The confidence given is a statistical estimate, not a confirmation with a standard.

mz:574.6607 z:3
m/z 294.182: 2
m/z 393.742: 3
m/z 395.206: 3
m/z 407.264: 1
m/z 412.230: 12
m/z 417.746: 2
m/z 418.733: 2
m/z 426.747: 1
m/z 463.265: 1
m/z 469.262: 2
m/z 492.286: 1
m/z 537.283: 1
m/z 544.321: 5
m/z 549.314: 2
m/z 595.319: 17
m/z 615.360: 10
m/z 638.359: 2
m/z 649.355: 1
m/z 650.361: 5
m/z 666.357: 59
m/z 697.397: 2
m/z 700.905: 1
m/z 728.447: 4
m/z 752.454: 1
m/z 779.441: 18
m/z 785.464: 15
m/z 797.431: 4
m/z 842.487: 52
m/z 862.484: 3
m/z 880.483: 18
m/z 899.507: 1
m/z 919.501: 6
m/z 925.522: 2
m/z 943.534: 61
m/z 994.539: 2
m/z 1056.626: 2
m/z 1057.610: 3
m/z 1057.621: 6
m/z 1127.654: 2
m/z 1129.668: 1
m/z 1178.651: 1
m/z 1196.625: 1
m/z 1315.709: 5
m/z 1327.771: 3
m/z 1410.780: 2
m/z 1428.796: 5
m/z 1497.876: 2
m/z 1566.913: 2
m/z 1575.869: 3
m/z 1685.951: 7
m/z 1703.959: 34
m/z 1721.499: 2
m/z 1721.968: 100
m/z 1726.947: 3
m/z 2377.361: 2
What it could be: {"HSAVK(+72.02)ALTGGIAHLFK": 0.90}
PTMs: lactylation on K5 | Mass error: -1.3 ppm | Matched intensity: 81% | Cleavages seen: 13 of 15 | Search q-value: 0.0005 | Protein's organism: Mus musculus | Measured neutral mass: 1720.960 Da | Residues the ladder does not order: H1-S2, A3-V4
Identified fragments:
m/z 294.182: 2 y(2)
m/z 393.742: 3 none
m/z 395.206: 3 b(4)
m/z 407.264: 1 y(3)
m/z 412.230: 12 none
m/z 417.746: 2 none
m/z 418.733: 2 none
m/z 426.747: 1 none
m/z 463.265: 1 y(9)-H2O++
m/z 469.262: 2 b(9)++
m/z 492.286: 1 none
m/z 537.283: 1 none
m/z 544.321: 5 y(4)
m/z 549.314: 2 none
m/z 595.319: 17 b(5)
m/z 615.360: 10 y(5)
m/z 638.359: 2 a(6)
m/z 649.355: 1 b(13)-H2O++
m/z 650.361: 5 none
m/z 666.357: 59 b(6)
m/z 697.397: 2 none
m/z 700.905: 1 none
m/z 728.447: 4 y(6)
m/z 752.454: 1 none
m/z 779.441: 18 b(7)
m/z 785.464: 15 y(7)
m/z 797.431: 4 none
m/z 842.487: 52 y(8)
m/z 862.484: 3 b(8)-H2O
m/z 880.483: 18 b(8)
m/z 899.507: 1 none
m/z 919.501: 6 b(9)-H2O
m/z 925.522: 2 y(9)-H2O
m/z 943.534: 61 y(9)
m/z 994.539: 2 b(10)
m/z 1056.626: 2 y(10)
m/z 1057.610: 3 none
m/z 1057.621: 6 none
m/z 1127.654: 2 y(11)
m/z 1129.668: 1 none
m/z 1178.651: 1 b(12)
m/z 1196.625: 1 none
m/z 1315.709: 5 b(13)
m/z 1327.771: 3 y(12)
m/z 1410.780: 2 b(14)-H2O
m/z 1428.796: 5 b(14)
m/z 1497.876: 2 y(14)
m/z 1566.913: 2 y(15)-H2O
m/z 1575.869: 3 b(15)
m/z 1685.951: 7 none
m/z 1703.959: 34 none
m/z 1721.499: 2 none
m/z 1721.968: 100 prec
m/z 1726.947: 3 none
m/z 2377.361: 2 none

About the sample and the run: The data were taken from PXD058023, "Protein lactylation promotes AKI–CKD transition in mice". The sample is from Mus musculus. Recorded for this sample: material: kidney. enzyme=trypsin. Instrument used: timsTOF Pro. Fragment peaks have been charge-reduced to 1+ wherever their charge could be determined.